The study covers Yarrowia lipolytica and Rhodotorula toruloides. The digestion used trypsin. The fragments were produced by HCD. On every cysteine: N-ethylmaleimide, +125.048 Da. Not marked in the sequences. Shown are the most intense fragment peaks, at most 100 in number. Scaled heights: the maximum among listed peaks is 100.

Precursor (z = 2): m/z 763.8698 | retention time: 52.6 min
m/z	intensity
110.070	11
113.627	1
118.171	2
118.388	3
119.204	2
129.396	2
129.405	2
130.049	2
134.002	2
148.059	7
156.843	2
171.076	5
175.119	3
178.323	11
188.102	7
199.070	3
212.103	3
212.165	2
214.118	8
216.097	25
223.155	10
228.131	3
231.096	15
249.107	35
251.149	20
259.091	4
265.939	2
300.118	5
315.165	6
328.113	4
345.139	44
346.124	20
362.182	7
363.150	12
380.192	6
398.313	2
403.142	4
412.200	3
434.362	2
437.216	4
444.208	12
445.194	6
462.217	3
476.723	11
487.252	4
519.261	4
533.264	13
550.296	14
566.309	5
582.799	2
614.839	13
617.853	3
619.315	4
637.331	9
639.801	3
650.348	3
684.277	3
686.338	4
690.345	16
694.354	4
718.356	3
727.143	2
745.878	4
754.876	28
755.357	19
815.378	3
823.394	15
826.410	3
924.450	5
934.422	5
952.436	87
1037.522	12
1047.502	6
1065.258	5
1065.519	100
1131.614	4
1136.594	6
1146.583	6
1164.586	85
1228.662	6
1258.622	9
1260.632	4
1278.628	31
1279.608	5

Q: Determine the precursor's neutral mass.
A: Evaluating 2 × (m/z − 1.00728) gives 1525.725 Da.

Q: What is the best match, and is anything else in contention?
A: HLEGLSGEEIVNTE 0.99

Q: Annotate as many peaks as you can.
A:
- b10, 1065.519
- b9, 952.436
- b11, 1164.586
- y3-H2O, 345.139
- y2, 249.107
- b12, 1278.628
- internal-NT, 216.097
- b2, 251.149
- y3-NH3, 346.124
- p-NH3++, 755.357
- b13++, 690.345
- b8, 823.394
- y2-H2O, 231.096
- b5, 550.296
- b10++, 533.264
- y4-H2O, 444.208
- a10, 1037.522
- y3, 363.150
- imm(H), 110.070
- b9++, 476.723
- a2, 223.155
- b6, 637.331
- internal-VN, 214.118
- internal-NT-CO, 188.102
- y1, 148.059
- b3-H2O, 362.182
- y4-NH3, 445.194
- internal-VNT, 315.165
- b3, 380.192
- b11-H2O, 1146.583
- b10-H2O, 1047.502
- a11, 1136.594
- b9-H2O, 934.422
- y6-H2O, 686.338
- internal-EE, 259.091
- b7, 694.354
- b4, 437.216
- internal-SGEE, 403.142
- b12-H2O, 1260.632
- b6-H2O, 619.315
- b8++, 412.200
- y7-H2O, 815.378
- y4, 462.217
- b11++, 582.799
- y1-H2O, 130.049

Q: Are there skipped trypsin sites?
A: No, none.

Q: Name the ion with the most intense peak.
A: For m/z 1065.519, the assignment is b10: the first 10 residues (HLEGLSGEEI), charge 1+.

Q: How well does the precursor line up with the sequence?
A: Error in ppm: -0.6 (calculated m/z 763.8703).

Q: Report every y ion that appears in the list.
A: y1, y2, y3 and y4.